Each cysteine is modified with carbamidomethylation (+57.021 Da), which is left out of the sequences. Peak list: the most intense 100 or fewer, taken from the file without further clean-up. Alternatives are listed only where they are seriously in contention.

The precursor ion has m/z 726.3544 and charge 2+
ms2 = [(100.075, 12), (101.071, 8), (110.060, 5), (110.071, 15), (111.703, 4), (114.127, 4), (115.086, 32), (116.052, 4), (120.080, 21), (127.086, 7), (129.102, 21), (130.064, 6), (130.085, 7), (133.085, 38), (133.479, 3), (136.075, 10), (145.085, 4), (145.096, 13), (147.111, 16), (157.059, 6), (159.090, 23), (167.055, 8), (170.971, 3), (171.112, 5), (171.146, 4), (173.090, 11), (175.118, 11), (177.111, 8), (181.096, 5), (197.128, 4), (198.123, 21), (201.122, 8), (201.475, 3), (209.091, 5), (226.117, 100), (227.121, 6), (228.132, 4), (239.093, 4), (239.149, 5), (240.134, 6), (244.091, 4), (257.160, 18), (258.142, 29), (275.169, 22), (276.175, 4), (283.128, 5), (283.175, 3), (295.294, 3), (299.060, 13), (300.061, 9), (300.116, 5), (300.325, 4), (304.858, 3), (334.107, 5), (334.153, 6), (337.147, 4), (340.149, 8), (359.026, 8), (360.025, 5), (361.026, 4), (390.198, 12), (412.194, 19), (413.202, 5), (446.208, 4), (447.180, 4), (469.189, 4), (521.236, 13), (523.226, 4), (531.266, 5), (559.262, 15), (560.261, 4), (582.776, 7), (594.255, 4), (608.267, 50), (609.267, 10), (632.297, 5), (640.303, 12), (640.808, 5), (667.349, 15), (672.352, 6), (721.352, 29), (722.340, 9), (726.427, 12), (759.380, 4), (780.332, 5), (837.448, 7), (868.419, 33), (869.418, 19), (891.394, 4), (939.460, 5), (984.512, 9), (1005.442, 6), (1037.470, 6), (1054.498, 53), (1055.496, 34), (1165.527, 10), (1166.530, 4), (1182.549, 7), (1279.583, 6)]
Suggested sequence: ATPQWFISMDQK
Match probability: 0.99
Runners-up: none close
Molecular formula: C66H98N16O19S | Mass error: +1.9 ppm | Backbone bonds with an ion: 10 of 11 | Observed mass: 1450.694 Da | Residues the ladder does not order: A1-T2
Labelled peaks:
1054.498 y8+
608.267 y5+
1055.496 y8+ iso1
868.419 y7+
258.142 y2-NH3+
721.352 y6+
159.090 imm. W
275.169 y2+
120.080 imm. F
129.102 y1-H2O+
412.194 int PQW
869.418 y7+ iso1
257.160 y2-H2O+
147.111 y1+
559.262 int PQWF
145.096 a2+
521.236 y4+
640.303 y10++
390.198 y3+
173.090 b2+
609.267 y5+ iso1
1165.527 y9-NH3+
101.071 imm. Q
582.776 y9-H2O++
130.085 y1-NH3+
1182.549 y9+
1037.470 y8-NH3+
640.808 y10++ iso1
334.107 int SMD
1166.530 y9-NH3+ iso1
759.380 int PQWFIS
276.175 y2+ iso1
560.261 int PQWF iso1

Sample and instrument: Digestion protease: trypsin. Acquisition instrument: Q Exactive HF-X.